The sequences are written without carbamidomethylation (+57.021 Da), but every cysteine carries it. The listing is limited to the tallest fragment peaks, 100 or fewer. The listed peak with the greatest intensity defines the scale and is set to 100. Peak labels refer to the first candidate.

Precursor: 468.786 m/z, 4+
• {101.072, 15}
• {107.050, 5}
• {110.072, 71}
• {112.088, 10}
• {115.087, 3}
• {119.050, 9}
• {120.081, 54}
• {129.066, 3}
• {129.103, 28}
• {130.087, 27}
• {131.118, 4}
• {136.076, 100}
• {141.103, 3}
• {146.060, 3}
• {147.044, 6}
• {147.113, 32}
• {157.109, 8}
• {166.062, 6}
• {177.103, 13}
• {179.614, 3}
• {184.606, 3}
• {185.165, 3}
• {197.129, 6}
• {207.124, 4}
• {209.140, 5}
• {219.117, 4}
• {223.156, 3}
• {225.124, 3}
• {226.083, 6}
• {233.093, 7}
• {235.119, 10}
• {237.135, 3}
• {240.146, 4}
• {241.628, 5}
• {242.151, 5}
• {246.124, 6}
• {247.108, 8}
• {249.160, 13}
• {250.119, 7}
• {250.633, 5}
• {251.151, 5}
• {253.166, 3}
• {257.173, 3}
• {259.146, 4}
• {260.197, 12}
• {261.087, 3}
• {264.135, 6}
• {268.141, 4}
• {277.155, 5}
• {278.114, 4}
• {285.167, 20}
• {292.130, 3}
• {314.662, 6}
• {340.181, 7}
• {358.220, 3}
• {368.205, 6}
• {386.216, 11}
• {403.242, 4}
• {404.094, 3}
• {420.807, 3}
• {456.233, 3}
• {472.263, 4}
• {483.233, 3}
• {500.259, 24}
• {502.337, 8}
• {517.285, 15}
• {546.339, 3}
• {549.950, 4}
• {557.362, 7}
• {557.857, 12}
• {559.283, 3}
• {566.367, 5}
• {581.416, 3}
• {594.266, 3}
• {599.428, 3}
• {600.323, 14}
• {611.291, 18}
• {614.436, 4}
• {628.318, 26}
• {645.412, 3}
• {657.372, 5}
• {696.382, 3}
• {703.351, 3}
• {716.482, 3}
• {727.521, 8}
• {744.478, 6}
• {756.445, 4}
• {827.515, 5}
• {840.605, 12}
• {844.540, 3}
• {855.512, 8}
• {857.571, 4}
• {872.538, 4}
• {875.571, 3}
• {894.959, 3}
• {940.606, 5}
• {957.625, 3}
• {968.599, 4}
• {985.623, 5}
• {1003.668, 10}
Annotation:
147.113	y1
260.197	y2
614.436	y5
727.521	y6
840.605	y7
420.807	y7^2
1003.668	y8
502.337	y8^2
566.367	y9^2
285.167	b2
386.216	b3
500.259	b4
250.633	b4^2
628.318	b5
314.662	b5^2
129.103	y1-H2O
130.087	y1-NH3
557.857	y9-NH3^2
268.141	b2-NH3
368.205	b3-H2O
184.606	b3-H2O^2
483.233	b4-NH3
241.628	b4-H2O^2
611.291	b5-NH3
257.173	a2
358.220	a3
472.263	a4
600.323	a5
242.151	int(QL)
249.160	int(YL-CO)
264.135	int(QY-CO)
277.155	int(YL)
292.130	int(QY)
546.339	int(YLLR)
101.072	imm. Q
112.088	imm. R-NH3
136.076	imm. Y
Putative peptide: RQTNQLQYLLRVVLK
Probability: 0.99
Mods: none; Formula: C84H146N26O22; Monoisotopic mass: 1871.1105 Da; Bond coverage: 11 of 14; Taxon: Homo sapiens; Measured neutral mass: 1871.115 Da

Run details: The sample analysed here came from Homo sapiens. The study develops a proteomic method to map SUMO2 modification sites on a proteome-wide scale. Human cells expressing 6His-tagged SUMO2 with a T90K mutation were used; SUMO2-conjugated proteins were purified and digested, and diGly-lysine remnant peptides were immunoprecipitated and analysed by LC-MS/MS, with heat shock among the conditions. Sample conditions: material: cells; method: Q Exactive LC-MS/MS. The technique used to fragment the peptides was HCD.